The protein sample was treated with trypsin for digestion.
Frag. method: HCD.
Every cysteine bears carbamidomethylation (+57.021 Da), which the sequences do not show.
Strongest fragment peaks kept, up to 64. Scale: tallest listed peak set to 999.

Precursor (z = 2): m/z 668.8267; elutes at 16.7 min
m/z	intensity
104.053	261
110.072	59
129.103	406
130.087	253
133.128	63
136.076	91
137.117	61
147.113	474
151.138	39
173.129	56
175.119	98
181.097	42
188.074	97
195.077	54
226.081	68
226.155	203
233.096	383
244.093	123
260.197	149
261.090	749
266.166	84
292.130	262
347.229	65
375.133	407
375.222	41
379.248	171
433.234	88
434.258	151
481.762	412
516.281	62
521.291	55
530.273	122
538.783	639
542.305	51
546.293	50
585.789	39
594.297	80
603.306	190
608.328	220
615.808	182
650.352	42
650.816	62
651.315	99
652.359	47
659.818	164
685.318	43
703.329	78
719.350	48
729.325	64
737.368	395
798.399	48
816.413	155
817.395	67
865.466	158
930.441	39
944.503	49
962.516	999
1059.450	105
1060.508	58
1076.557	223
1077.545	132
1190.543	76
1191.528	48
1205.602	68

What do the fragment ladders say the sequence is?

Since the precursor at m/z 668.8267 has charge 2+, its neutral mass is 1335.639 Da.

From a start of water plus a proton (19.018), the y ions read from the C-terminal end:
y1 147.113: +128.095 = K
y2 260.197: +113.084 = L/I
y3 347.229: +87.032 = S
y4 434.258: +87.029 = S
y5 521.291: +87.033 = S
y6 608.328: +87.037 = S
y7 737.368: +129.040 = E
y8 865.466: +128.098 = K
y9 962.516: +97.050 = P
y10 1076.557: +114.041 = N
y11 1205.602: +129.045 = E
The gap from the last y ion to the whole peptide (MH+) is 131.04, which corresponds to M

The b series is read from the N-terminus and starts from a proton (1.007):
b2 261.090: +260.083 = a gap that fits E + M (order open)
b3 375.133: +114.043 = N
b(n) 729.325: +354.192 = a gap (residues unknown)
b(n) 1190.543: +461.218 = a gap (residues unknown)
Mass difference, last b ion to MH+ minus H2O: 128.09 = K

The peptide assignment is MENPKESSSSLK, for which the calculated mass is 1335.634 Da. Note that the steps do not separate L from I.

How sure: 99%
Fragment assignments:
m/z 147.113: y1
m/z 260.197: y2
m/z 347.229: y3
m/z 434.258: y4
m/z 521.291: y5
m/z 608.328: y6
m/z 737.368: y7
m/z 865.466: y8
m/z 433.234: y8²⁺
m/z 962.516: y9
m/z 481.762: y9²⁺
m/z 1076.557: y10
m/z 538.783: y10²⁺
m/z 1205.602: y11
m/z 603.306: y11²⁺
m/z 261.090: b2
m/z 375.133: b3
m/z 729.325: b6
m/z 1190.543: b11
m/z 129.103: y1-H2O
m/z 130.087: y1-NH3
m/z 944.503: y9-H2O
m/z 530.273: y10-NH3²⁺
m/z 594.297: y11-H2O²⁺
m/z 1059.450: b10-H2O
m/z 233.096: a2
m/z 659.818: p-H2O²⁺
m/z 226.081: internal EN-H2O
m/z 226.155: internal PK
m/z 244.093: internal EN
m/z 104.053: immonium M